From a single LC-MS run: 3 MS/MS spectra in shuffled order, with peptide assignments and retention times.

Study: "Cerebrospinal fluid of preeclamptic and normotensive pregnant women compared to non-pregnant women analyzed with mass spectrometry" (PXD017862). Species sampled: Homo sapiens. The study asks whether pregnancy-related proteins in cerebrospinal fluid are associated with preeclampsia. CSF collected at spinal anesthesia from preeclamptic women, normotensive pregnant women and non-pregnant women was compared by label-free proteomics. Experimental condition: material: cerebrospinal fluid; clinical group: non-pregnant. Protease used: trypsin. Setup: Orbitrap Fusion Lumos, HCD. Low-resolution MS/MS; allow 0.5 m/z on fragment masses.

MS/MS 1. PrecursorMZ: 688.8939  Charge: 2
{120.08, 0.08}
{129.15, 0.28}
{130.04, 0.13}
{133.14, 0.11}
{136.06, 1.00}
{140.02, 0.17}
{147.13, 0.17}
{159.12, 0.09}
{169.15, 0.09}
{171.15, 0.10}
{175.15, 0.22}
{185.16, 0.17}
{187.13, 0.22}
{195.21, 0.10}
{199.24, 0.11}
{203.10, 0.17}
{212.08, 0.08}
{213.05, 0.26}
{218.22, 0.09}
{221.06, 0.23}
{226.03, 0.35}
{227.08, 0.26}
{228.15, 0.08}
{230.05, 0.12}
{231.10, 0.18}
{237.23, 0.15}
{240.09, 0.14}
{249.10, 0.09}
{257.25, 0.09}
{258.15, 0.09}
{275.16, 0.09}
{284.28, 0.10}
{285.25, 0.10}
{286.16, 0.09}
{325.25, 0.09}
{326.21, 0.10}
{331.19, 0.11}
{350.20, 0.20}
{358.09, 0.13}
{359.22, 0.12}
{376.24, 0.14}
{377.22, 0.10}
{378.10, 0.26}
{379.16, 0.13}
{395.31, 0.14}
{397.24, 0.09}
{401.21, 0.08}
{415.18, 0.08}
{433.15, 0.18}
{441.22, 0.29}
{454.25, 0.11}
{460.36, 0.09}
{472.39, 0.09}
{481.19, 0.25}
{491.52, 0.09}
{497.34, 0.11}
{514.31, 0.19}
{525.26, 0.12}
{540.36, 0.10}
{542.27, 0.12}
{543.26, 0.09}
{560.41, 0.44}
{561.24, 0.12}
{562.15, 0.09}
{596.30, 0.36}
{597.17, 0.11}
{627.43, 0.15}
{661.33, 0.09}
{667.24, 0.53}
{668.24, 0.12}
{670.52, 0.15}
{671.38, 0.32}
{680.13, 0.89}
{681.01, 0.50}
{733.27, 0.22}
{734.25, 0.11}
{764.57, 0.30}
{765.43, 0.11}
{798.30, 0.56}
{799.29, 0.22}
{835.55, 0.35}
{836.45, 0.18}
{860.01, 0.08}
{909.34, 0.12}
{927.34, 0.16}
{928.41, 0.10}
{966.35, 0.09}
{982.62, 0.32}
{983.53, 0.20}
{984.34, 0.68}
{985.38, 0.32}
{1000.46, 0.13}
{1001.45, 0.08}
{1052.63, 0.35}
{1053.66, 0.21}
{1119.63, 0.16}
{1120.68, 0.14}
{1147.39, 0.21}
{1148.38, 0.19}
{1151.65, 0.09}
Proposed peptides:
* QEHFAHLLILR | 0.99
Fragment assignments:
120.08 → imm(F)
175.15 → y1
230.05 → a2
240.09 → b2-H2O
378.10 → b3-NH3
395.31 → b3
401.21 → y3
497.34 → y4-NH3
514.31 → y4 or a4
525.26 → b4-NH3
542.27 → b4
560.41 → y9++
596.30 → b5-NH3
597.17 → b5-NH3 iso1
627.43 → y5
680.13 → parent-H2O++
733.27 → b6-NH3
734.25 → b6-NH3 iso1
764.57 → y6
765.43 → y6 iso1
835.55 → y7
836.45 → y7 iso1
982.62 → y8
983.53 → y8 iso1
1119.63 → y9
Retention time: 34.5 min

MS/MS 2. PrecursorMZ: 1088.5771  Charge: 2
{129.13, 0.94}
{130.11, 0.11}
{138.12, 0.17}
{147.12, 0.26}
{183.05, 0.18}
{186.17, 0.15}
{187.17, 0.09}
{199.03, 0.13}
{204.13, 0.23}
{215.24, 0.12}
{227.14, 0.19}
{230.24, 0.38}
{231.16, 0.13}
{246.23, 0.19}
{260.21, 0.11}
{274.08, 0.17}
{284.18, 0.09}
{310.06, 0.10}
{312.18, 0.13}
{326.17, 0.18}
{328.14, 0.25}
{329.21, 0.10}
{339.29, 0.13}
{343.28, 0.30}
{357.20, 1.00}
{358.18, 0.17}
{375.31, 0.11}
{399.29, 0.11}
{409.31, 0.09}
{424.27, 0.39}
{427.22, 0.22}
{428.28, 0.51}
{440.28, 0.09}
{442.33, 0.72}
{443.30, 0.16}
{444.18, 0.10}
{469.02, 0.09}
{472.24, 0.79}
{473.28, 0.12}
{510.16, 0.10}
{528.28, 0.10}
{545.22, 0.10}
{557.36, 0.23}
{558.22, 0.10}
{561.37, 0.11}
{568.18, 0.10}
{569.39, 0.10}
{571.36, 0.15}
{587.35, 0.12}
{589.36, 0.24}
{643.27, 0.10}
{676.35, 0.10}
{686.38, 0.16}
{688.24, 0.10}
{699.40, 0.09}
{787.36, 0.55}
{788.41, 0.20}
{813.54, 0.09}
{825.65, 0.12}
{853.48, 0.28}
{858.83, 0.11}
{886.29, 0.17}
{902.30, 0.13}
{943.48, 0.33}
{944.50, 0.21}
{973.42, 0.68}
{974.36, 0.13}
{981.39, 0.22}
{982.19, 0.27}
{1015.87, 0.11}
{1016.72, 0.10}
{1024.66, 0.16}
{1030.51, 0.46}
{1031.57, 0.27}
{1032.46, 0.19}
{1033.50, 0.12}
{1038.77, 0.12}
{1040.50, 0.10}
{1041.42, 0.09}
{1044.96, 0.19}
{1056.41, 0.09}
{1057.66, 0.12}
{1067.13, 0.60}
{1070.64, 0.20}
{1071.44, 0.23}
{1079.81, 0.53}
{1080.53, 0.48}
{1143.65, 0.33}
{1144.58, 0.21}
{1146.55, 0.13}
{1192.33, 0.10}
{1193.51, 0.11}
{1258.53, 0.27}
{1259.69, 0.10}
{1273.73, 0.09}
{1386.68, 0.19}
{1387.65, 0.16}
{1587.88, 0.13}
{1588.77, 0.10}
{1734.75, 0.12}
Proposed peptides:
* ITKVFSNGADLSGVTEEAPLK | 0.99
Fragment assignments:
129.13 → y1-H2O
147.12 → y1
215.24 → b2
260.21 → y2
326.17 → b3-NH3
339.29 → y3-H2O
343.28 → b3
357.20 → y3
358.18 → y3 iso1
424.27 → b4-H2O
428.28 → y4
442.33 → b4
443.30 → b4 iso1
557.36 → y5
558.22 → y5 iso1
561.37 → a5
571.36 → b5-H2O
589.36 → b5
676.35 → b6
686.38 → y6
787.36 → y7
788.41 → y7 iso1
943.48 → y9
944.50 → y9 iso1
1030.51 → y10
1031.57 → y10 iso1
1079.81 → parent-H2O++
1080.53 → parent-NH3++
1143.65 → y11
1144.58 → y11 iso1
1146.55 → b11
1258.53 → y12
1259.69 → y12 iso1
1273.73 → b13-NH3
1386.68 → y14
1387.65 → y14 iso1
1587.88 → y16
1588.77 → y16 iso1
1734.75 → y17
Retention time: 42.9 min

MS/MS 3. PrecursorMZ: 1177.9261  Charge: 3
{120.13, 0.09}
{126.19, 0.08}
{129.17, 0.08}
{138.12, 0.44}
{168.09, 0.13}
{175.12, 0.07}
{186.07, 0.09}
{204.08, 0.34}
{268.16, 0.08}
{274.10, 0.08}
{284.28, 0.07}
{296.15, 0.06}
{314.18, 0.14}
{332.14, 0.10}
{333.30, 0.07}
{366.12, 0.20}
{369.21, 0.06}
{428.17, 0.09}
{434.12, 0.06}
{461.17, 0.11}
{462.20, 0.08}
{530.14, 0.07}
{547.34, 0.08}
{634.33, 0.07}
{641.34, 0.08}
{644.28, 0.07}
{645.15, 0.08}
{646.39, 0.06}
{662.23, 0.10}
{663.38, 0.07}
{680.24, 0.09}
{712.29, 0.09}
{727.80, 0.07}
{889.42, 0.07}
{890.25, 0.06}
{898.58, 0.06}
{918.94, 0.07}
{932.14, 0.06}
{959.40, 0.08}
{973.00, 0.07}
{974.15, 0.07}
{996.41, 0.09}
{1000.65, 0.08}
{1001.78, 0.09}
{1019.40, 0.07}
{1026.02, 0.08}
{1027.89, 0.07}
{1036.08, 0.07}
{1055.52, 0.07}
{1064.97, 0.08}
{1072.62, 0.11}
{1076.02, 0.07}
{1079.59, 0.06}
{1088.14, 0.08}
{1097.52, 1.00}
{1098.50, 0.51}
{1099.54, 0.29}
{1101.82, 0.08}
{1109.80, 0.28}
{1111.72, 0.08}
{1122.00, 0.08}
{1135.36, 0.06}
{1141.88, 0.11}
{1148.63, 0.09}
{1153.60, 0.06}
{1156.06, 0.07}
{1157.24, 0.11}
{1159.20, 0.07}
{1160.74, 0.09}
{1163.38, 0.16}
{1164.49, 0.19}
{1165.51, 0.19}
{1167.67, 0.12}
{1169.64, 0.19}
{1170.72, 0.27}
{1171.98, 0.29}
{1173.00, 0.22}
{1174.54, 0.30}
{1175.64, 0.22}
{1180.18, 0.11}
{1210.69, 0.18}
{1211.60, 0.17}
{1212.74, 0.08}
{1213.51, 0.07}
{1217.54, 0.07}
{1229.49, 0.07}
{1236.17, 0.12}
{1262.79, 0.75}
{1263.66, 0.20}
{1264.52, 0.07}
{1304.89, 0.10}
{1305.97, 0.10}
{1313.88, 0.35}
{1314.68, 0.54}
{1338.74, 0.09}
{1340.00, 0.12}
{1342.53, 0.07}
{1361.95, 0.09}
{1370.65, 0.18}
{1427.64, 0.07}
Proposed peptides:
* ETTFNSLLCPSGGEVSEELSLKLPPNVVEESAR | 0.99
Fragment assignments:
120.13 → imm(F)
175.12 → y1
296.15 → y5++
314.18 → b3-H2O
332.14 → b3
461.17 → b4-H2O
662.23 → b6-H2O
680.24 → b6
889.42 → b8-NH3
1000.65 → y9
1079.59 → y10-H2O
1097.52 → y10
1098.50 → y10 iso1
1141.88 → y21++
1171.98 → parent-H2O+++
1210.69 → y11
1211.60 → y11 iso1
1304.89 → y25-H2O++
1313.88 → y25++
1338.74 → y12
1370.65 → y26++
Retention time: 71.2 min